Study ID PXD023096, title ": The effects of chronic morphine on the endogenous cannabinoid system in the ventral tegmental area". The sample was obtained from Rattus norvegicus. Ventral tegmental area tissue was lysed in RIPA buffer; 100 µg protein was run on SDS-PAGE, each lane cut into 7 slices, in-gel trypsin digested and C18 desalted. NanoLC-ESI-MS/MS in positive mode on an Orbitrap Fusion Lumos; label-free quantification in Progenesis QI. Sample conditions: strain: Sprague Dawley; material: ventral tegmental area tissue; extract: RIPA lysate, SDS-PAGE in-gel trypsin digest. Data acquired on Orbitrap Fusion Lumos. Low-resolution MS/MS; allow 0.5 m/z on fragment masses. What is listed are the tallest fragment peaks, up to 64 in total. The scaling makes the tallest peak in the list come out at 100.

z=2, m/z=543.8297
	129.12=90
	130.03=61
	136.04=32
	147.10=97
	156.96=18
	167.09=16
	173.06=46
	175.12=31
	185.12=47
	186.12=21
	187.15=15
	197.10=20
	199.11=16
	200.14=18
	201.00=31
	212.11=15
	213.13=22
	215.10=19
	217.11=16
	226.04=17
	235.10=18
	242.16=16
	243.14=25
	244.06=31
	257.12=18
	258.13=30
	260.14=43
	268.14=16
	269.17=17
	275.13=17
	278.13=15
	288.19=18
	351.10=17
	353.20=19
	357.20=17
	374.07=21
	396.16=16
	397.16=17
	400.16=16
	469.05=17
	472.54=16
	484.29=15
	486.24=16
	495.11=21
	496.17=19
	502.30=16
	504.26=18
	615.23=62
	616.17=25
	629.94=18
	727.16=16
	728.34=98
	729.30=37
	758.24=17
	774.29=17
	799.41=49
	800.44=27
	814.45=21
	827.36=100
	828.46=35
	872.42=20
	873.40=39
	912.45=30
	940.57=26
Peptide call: SK[Acetyl]VDKLNLK
Confidence: 50%
Could also be: [Acetyl]-SKVDKLNLK 25%; SKVDK[Acetyl]LNLK 20%
The site of the modification is ambiguous.
What each peak is for the leading candidate:
y1-H2O 129.12
y1 147.10
y2-H2O 242.16
y2-NH3 243.14
y4++ 244.06
b2 258.13
y2 260.14
b3 357.20
y3 374.07
y5 615.23
y5 isotope 616.17
b7 827.36
b7 isotope 828.46
b8 940.57